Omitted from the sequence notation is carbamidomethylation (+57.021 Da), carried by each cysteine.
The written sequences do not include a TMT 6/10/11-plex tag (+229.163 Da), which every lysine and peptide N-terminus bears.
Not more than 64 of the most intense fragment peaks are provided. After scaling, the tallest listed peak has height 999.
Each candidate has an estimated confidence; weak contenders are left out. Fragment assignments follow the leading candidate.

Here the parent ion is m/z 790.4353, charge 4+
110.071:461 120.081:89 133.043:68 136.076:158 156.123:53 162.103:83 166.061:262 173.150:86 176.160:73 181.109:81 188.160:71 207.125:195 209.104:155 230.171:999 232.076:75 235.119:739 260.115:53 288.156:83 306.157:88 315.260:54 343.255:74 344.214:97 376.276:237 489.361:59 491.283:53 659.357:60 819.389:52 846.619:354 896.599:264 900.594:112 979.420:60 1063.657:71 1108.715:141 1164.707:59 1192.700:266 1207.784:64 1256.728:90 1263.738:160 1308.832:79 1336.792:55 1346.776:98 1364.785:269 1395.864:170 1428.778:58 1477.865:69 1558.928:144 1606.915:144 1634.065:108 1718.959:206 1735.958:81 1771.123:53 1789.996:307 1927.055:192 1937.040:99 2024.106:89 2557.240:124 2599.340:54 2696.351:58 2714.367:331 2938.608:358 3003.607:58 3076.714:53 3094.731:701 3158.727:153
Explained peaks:
376.276	y1 +K
896.599	y3 +YK
1256.728	y7
1428.778	y9 +GD
344.214	b1 +N
491.283	b2 +F
3158.727	prec
120.081	Imm-F
136.076	Imm-Y
230.171	intact tag
Peptide matches: {"NFATSLYSM(ox)IKGDTSGDYKK": "90%"}
Modified residues: oxidation on M9; Formula: C130[13C]16H232N28[15N]4O42S; Mass error: -0.6 ppm; Share of listed intensity explained: 21%; Cleavages seen: 6 of 19; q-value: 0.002; Species: Homo sapiens

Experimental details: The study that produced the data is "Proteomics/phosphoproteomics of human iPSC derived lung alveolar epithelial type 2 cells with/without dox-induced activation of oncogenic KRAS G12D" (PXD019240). Sample source (organism): Homo sapiens. Tryptic digestion, TMT 10-plex labelling of eight samples, pooling, basic reversed-phase HPLC into 12 fractions; each fraction analysed directly for proteome and after phosphopeptide enrichment; HCD on Q Exactive HF-X; MaxQuant/Andromeda peak lists. Experimental condition: strain: iPSC line with NKX2-1 GFP and SFTPC tdTomato reporters; material: iPSC-derived alveolar epithelial type 2 cells; genotype: doxycycline-inducible KRAS G12D in AAVS1; extract: whole proteome; tmt mix: doxycycline vs vehicle. Proteins were proteolysed with trypsin. Data acquired on Q Exactive HF-X. Fragments with a clear isotope pattern were recalculated as singly charged ions.